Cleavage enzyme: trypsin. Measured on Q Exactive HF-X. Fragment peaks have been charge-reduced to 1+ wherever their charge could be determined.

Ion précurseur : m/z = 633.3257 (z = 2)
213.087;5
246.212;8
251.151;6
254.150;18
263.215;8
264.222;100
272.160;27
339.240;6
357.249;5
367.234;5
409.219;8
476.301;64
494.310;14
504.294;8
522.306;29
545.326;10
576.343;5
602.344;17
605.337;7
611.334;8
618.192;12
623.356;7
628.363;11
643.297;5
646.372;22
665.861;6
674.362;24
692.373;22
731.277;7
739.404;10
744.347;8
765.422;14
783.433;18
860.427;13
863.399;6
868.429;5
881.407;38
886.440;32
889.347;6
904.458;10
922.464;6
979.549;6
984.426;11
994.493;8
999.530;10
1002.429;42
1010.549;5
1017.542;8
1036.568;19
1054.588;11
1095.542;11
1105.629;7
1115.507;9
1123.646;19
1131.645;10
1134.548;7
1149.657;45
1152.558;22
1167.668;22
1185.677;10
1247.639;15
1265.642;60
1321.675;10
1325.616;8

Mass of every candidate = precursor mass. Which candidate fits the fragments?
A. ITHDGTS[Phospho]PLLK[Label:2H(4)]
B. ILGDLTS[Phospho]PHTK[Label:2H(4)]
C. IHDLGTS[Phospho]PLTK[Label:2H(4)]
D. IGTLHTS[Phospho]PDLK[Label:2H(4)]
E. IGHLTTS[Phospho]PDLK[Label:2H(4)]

Chosen: D (IGTLHTS[Phospho]PDLK[Label:2H(4)]).

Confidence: 99%
Labelled peaks:
213.087,PD internal
246.212,y2-H2O
251.151,LH internal
254.150,b3-H2O
264.222,y2
272.160,b3
367.234,b4-H2O
409.219,GTLH internal
476.301,y4
494.310,a5
504.294,b5-H2O
522.306,b5
545.326,y5-H3PO4
605.337,b6-H2O
623.356,b6
643.297,y5
646.372,y6-H3PO4
692.373,b7-H3PO4
744.347,y6
783.433,y7-H3PO4
863.399,y7-H2O
881.407,y7
904.458,b9-H3PO4
984.426,b9-H2O
994.493,y8
1002.429,b9
1017.542,b10-H3PO4
1054.588,y10-H3PO4
1095.542,y9
1115.507,b10
1134.548,y10-H2O
1152.558,y10
1265.642,p